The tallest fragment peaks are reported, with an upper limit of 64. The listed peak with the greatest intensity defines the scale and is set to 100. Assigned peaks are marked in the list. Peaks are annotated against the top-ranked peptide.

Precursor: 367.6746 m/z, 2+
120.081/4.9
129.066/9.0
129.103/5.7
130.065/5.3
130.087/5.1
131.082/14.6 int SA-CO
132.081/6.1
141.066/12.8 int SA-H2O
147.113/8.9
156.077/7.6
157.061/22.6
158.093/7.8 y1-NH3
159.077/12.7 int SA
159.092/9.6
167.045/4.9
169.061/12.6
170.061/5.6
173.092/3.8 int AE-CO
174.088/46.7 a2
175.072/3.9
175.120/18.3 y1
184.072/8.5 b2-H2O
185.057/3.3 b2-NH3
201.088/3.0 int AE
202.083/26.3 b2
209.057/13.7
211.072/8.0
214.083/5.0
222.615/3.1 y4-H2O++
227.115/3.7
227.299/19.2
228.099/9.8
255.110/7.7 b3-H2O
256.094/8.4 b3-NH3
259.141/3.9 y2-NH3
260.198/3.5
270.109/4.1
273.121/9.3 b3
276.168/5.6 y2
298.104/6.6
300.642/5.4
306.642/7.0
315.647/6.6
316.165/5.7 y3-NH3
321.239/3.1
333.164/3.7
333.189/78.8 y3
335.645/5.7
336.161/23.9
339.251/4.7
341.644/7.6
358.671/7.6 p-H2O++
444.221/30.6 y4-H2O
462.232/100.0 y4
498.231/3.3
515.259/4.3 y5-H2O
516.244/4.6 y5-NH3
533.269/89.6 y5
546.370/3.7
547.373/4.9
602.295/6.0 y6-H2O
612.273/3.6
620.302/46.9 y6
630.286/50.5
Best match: NSAEGTR
ID confidence: very high, 99%
Modified residues: none | Elemental formula: C27H47N11O13 | Precursor error: -1.1 ppm | Intensity explained: 64% | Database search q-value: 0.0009 | Precursor neutral mass: 733.335 Da | Termini: one end was not made by the enzyme | Order not shown by the fragments: none

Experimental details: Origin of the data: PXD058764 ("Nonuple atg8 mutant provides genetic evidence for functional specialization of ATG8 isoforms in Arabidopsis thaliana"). The sample was taken from Arabidopsis thaliana. The study tests whether the nine ATG8 isoforms of Arabidopsis thaliana have specialised functions, using a nonuple atg8 mutant complemented with single isoforms. Proximity labelling proteomics (TurboID fused to ATG8A or ATG8H, with TurboID alone as control) in seedlings under nitrogen starvation or control medium identifies isoform-specific interactors. Conditions of this sample: strain: Col-0; material: seedlings, 7-day-old; extract: streptavidin pull-down of biotinylated proteins, on-bead trypsin digest. Digestion protease: trypsin. The fragmentation method was HCD, and the measurements were made on Orbitrap Exploris 480.